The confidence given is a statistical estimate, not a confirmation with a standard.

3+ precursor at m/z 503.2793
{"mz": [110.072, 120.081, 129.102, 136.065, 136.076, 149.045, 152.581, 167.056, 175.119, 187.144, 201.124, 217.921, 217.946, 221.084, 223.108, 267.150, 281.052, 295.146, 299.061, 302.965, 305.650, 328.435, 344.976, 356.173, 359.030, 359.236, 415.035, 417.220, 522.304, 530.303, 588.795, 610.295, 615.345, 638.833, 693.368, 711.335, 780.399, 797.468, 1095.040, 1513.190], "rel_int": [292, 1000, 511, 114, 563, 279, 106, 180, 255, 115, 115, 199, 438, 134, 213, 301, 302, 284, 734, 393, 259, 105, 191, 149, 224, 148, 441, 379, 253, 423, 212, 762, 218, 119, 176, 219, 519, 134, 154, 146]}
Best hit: TKNISAISYINQR [secure]
Modifications: none
Elemental formula: C65H110N20O21
Theoretical neutral mass: 1506.8154 Da
Intensity explained: 22%
Backbone bonds with an ion: 6 of 12
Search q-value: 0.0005
Protein: RNA polymerase-associated protein RTF1 homolog (RTF1, Q92541)
Location: 554-566
Taxon: Homo sapiens
Assignments: imm Y 136.076 | y1+ 175.119 | y3+ 417.220 | y4+ 530.303 | b6+ 615.345 | y5+ 693.368 | y6+ 780.399

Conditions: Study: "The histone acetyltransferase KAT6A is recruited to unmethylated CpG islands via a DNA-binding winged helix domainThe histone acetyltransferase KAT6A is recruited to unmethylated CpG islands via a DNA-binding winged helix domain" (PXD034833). The sample under study is from Homo sapiens. Recorded for this sample: strain: HEK293; material: cells; extract: FLAG immunoprecipitation. Cleaved with trypsin. The spectra come from Q Exactive HF, and fragmentation was by HCD.